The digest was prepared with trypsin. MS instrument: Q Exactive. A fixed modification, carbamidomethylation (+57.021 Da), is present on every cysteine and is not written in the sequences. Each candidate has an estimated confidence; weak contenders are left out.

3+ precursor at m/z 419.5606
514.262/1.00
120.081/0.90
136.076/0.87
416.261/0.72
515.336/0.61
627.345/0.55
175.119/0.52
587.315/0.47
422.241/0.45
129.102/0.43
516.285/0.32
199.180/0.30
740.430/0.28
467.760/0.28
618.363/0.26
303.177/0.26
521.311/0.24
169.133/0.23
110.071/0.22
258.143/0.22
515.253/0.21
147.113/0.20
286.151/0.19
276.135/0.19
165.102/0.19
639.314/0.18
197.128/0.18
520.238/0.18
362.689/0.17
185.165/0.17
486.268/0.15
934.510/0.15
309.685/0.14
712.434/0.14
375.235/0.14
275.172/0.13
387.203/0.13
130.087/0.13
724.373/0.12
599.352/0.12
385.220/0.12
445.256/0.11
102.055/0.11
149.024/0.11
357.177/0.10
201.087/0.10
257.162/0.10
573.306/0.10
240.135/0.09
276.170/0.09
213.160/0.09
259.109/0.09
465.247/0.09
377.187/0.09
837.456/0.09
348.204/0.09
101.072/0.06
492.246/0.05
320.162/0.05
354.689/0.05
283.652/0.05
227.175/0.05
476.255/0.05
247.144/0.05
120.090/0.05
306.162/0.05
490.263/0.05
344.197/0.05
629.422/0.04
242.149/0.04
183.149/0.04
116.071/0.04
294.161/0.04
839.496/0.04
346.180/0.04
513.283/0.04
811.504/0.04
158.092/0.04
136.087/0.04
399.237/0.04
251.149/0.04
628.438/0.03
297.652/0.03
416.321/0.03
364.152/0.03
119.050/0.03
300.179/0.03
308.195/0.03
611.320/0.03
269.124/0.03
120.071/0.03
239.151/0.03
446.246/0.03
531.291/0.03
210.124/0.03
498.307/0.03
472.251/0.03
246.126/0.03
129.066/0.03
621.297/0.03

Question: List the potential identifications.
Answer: FKAEYPVFQK
Reliability: 99%

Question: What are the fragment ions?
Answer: 120.081: imm F; 136.076: imm Y; 422.241: y3; 129.102: y1-H2O; 618.363: y5; 521.311: y4; 258.143: y2-NH3; 147.113: y1; 165.102: b3-H2O^2; 639.314: b5; 309.685: y5^2; 275.172: y2; 130.087: y1-NH3; 102.055: imm E; 257.162: y2-H2O; 276.170: b2; 101.072: imm Q; 492.246: int KAEY; 320.162: b5^2; 476.255: b4; 344.197: int PVF; 364.152: int AEY; 611.320: a5

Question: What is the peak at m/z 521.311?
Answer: That's y4 at m/z 521.311, in other words the last 4 residues (VFQK), charge 1+.

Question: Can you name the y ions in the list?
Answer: y1, y2, y3, y4 and y5.